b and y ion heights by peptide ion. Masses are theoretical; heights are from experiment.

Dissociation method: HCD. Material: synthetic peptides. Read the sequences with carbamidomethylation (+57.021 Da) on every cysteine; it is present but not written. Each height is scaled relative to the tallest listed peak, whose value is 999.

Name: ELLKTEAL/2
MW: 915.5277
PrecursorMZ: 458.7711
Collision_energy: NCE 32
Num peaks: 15
132.102 999 y(1)
203.139 330 y(2)
243.134 210 b(2)
332.182 10 y(3)
337.708 50 y(6)(2+)
356.218 10 b(3)
393.224 30 b(7)(2+)
433.229 70 y(4)
484.313 30 b(4)
561.324 420 y(5)
585.361 30 b(5)
674.408 380 y(6)
714.403 50 b(6)
785.440 50 b(7)
787.492 20 y(7)

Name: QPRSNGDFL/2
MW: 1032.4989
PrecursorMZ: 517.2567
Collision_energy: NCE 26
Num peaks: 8
132.102 571 y(1)
279.170 555 y(2)
378.175 79 b(7)(2+)
451.709 270 b(8)(2+)
640.316 63 b(6)
755.343 999 b(7)
902.411 460 b(8)
905.448 63 y(8)

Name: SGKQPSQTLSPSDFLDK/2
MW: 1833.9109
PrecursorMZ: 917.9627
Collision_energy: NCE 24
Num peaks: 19
147.113 69 y(1)
262.140 69 y(2)
273.156 190 b(3)
401.214 551 b(4)
522.292 138 y(4)
717.859 52 y(13)(2+)
781.888 121 y(14)(2+)
814.405 69 b(8)
821.404 241 y(7)
844.910 121 b(16)(2+)
845.936 86 y(15)(2+)
908.436 913 y(8)
927.489 138 b(9)
1014.521 138 b(10)
1021.520 52 y(9)
1122.568 172 y(10)
1313.633 86 b(13)
1434.711 999 y(13)
1573.786 69 b(15)

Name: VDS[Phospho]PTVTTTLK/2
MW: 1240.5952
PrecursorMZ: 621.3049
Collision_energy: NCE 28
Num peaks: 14
147.113 290 y(1)
215.103 340 b(2)
260.197 140 y(2)
361.245 80 y(3)
382.101 410 b(3)
430.758 270 y(8)(2+)
462.292 190 y(4)
563.340 779 y(5)
571.771 40 y(10)(2+)
662.408 310 y(6)
763.456 300 y(7)
860.509 999 y(8)
1027.507 180 y(9)
1142.534 160 y(10)

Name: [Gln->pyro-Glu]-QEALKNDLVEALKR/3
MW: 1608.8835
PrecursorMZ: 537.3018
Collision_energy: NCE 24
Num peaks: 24
175.119 80 y(1)
241.082 30 b(2)
244.171 160 y(4)(2+)
303.214 60 y(2)
308.692 170 y(5)(2+)
312.119 30 b(3)
358.227 280 y(6)(2+)
391.688 100 b(7)(2+)
414.769 110 y(7)(2+)
416.298 150 y(3)
425.203 70 b(4)
448.230 60 b(8)(2+)
487.335 360 y(4)
497.764 90 b(9)(2+)
529.304 150 y(9)(2+)
562.285 70 b(10)(2+)
593.351 290 y(10)(2+)
616.378 999 y(5)
649.893 90 y(11)(2+)
715.446 310 y(6)
782.368 539 b(7)
895.452 470 b(8)
994.520 110 b(9)
1123.563 60 b(10)

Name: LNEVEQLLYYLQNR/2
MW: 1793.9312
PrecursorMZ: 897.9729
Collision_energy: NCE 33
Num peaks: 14
175.119 330 y(1)
228.134 60 b(2)
289.162 180 y(2)
357.177 130 b(3)
417.220 180 y(3)
530.305 290 y(4)
693.368 659 y(5)
841.431 50 y(13)(2+)
856.431 999 y(6)
969.515 859 y(7)
1082.599 539 y(8)
1210.658 450 y(9)
1339.700 470 y(10)
1438.769 160 y(11)

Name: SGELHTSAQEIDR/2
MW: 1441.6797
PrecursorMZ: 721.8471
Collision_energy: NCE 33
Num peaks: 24
145.061 110 b(2)
175.119 340 y(1)
274.103 450 b(3)
290.146 40 y(2)
387.187 50 b(4)
403.230 90 y(3)
524.246 200 b(5)
528.757 290 y(9)(2+)
532.273 60 y(4)
585.299 50 y(10)(2+)
625.294 120 b(6)
649.820 20 y(11)(2+)
660.331 80 y(5)
678.331 20 y(12)(2+)
712.326 20 b(7)
731.368 170 y(6)
783.363 20 b(8)
818.400 619 y(7)
911.422 30 b(9)
919.448 999 y(8)
1040.464 50 b(10)
1056.507 410 y(9)
1169.591 40 y(10)
1268.575 20 b(12)

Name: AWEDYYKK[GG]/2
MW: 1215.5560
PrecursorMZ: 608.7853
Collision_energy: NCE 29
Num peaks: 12
258.124 889 b(2)
261.156 180 y(1)
387.166 70 b(3)
389.251 350 y(2)
502.193 40 b(4)
552.314 270 y(3)
573.267 60 y(7)(2+)
665.257 20 b(5)
715.377 240 y(4)
830.404 579 y(5)
959.447 999 y(6)
1145.526 10 y(7)

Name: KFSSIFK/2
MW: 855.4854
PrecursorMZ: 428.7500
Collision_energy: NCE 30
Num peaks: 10
147.113 469 y(1)
276.171 132 b(2)
294.181 590 y(2)
363.203 12 b(3)
450.235 36 b(4)
494.297 108 y(4)
563.319 156 b(5)
581.329 590 y(5)
710.387 96 b(6)
728.398 999 y(6)

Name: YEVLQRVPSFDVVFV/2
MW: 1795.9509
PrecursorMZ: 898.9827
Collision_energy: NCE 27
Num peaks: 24
265.155 619 y(2)
293.113 230 b(2)
364.223 80 y(3)
392.182 150 b(3)
444.751 20 b(7)(2+)
505.266 40 b(4)
610.327 20 b(10)(2+)
633.324 30 b(5)
667.841 999 b(11)(2+)
717.375 999 b(12)(2+)
766.909 270 b(13)(2+)
789.425 130 b(6)
840.443 80 b(14)(2+)
888.494 619 b(7)
909.472 90 y(8)
1008.540 20 y(9)
1072.579 50 b(9)
1164.641 40 y(10)
1219.647 60 b(10)
1292.700 40 y(11)
1334.674 270 b(11)
1405.784 50 y(12)
1433.742 360 b(12)
1532.811 430 b(13)

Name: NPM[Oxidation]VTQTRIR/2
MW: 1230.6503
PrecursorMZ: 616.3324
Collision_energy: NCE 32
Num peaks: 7
175.119 999 y(1)
212.103 400 b(2)
359.138 400 b(3)
510.785 200 y(8)(2+)
559.311 799 y(9)(2+)
774.458 599 y(6)
873.526 400 y(7)

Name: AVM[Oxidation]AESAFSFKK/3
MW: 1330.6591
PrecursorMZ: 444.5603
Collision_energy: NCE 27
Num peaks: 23
147.113 80 y(1)
171.113 250 b(2)
255.158 40 y(4)(2+)
275.208 60 y(2)
318.148 90 b(3)
328.692 100 y(5)(2+)
364.211 20 y(6)(2+)
389.185 30 b(4)
407.727 50 y(7)(2+)
422.276 80 y(3)
472.248 50 y(8)(2+)
507.766 250 y(9)(2+)
509.308 290 y(4)
518.228 30 b(5)
581.284 999 y(10)(2+)
605.260 50 b(6)
630.818 70 y(11)(2+)
656.377 200 y(5)
676.297 30 b(7)
727.414 80 y(6)
814.446 220 y(7)
943.488 120 y(8)
1014.525 50 y(9)